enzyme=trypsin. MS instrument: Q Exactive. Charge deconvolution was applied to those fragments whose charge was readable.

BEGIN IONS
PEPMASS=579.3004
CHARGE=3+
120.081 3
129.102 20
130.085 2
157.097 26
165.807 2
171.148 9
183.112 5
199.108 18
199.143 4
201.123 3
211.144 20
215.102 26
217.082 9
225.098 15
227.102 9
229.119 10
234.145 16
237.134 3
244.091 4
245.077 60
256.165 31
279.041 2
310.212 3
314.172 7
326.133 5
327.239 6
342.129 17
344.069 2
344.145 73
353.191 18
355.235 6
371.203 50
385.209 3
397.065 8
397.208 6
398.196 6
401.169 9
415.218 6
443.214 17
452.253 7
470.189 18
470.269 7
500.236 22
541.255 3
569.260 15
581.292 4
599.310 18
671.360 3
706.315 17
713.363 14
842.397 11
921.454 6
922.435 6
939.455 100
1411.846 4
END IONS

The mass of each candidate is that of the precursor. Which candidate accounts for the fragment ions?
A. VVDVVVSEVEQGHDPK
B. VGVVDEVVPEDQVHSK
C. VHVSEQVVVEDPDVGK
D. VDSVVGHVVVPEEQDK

Candidate B, VGVVDEVVPEDQVHSK. b and y ions that find a matching peak: 2 for A, 10 for B, 1 for C and 2 for D.

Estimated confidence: very high, 99%
Assigned peaks:
129.102  a2
130.085  y1-NH3
157.097  b2
171.148  int VV-CO
199.108  int PE-CO
199.143  int VV
201.123  int EV-CO
215.102  int VD
217.082  int DE-CO
225.098  int HS
227.102  int PE
229.119  int EV
234.145  y2
237.134  int VH
244.091  int DQ
245.077  int DE
256.165  b3
314.172  int VVD
326.133  int VDE-H2O
327.239  a4
342.129  int PED
344.145  int VDE
353.191  y3-H2O
355.235  b4
371.203  y3
443.214  int VVDE
452.253  b5-H2O
470.189  int PEDQ
470.269  b5
569.260  int PEDQV
581.292  b6-H2O
599.310  b6
706.315  int PEDQVH
713.363  y6
842.397  y7
921.454  y8-H2O
922.435  y8-NH3
939.455  y8